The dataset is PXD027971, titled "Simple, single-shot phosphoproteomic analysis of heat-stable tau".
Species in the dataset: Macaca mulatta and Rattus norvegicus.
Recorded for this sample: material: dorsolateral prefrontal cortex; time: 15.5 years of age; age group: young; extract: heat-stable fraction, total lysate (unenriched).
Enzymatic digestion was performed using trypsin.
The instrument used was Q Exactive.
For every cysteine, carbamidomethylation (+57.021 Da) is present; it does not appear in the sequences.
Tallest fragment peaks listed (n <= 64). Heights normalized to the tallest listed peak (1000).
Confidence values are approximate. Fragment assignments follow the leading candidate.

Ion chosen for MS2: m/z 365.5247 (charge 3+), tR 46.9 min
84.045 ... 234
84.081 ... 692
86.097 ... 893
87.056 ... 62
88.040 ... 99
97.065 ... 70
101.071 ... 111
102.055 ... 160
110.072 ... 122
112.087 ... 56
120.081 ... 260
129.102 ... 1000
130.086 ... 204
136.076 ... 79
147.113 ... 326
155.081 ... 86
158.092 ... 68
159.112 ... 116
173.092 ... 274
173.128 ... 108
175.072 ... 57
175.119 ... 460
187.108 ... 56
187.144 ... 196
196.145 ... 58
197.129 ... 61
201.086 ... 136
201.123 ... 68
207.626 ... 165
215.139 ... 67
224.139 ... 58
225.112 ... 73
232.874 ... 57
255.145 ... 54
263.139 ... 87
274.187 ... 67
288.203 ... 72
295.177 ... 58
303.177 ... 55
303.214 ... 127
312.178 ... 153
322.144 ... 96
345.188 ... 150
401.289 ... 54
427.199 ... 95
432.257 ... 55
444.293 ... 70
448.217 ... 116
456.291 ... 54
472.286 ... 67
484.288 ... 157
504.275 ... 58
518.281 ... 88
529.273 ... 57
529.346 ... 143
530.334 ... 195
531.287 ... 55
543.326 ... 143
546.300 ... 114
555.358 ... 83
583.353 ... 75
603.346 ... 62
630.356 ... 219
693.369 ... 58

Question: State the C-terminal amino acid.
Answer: It is arginine (R).

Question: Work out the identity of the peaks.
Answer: [(175.12, "y1 +R"), (303.21, "y2 +K"), (432.26, "y3 +E"), (546.30, "y4 +N"), (693.37, "y5 +F"), (448.22, "y7 2+ +DS"), (158.09, "y1-NH3"), (207.63, "y3-H2O 2+"), (529.27, "y4-NH3"), (84.05, "immonium E-H2O"), (84.08, "immonium K-NH3"), (87.06, "immonium N"), (88.04, "immonium D"), (102.06, "immonium E"), (112.09, "immonium R-NH3"), (120.08, "immonium F")]

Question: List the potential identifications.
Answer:
#1 AKDSFNEKR: 98%